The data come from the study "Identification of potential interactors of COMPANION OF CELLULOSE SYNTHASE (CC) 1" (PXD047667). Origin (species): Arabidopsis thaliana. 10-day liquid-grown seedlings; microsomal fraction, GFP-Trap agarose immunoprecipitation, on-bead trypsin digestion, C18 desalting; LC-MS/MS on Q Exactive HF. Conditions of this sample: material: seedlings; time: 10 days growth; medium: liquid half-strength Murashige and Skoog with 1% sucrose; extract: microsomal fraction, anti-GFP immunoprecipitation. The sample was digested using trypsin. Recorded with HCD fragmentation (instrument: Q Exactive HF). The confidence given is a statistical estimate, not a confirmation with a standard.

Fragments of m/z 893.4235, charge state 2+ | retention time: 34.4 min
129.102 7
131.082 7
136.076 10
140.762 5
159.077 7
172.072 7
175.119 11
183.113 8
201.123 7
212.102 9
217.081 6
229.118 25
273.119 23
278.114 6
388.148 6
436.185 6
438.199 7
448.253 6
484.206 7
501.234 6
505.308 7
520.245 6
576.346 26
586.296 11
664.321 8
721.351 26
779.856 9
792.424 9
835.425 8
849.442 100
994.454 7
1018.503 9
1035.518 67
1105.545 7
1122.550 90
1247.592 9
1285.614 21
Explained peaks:
505.308 → y4
576.346 → y5 +A
792.424 → y7 +SE
849.442 → y8 +G
1035.518 → y9 +W
1122.550 → y10 +S
1285.614 → y11 +Y
229.118 → b2 +LD
501.234 → b5 +TGN
129.102 → y1-H2O
1018.503 → y9-NH3
484.206 → b5-NH3
201.123 → a2
131.082 → internal TG-CO
159.077 → internal TG
172.072 → internal GN
217.081 → internal DT
273.119 → internal TGN
278.114 → internal NY
388.148 → internal DTGN
436.185 → internal TGNY
136.076 → Imm-Y
Putative peptide: LDTGNYSWGSEATTRK (99%)
Mods: none
Molecular formula: C76H116N22O28
Precursor error: -0.3 ppm
Matched intensity: 77%
Bonds covered: 8 of 15
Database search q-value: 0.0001
Source protein: Small ribosomal subunit protein eS8z (RPS8A, Q93VG5)
Residues: 61-76
Taxon: Arabidopsis thaliana
Measured neutral mass: 1784.832 Da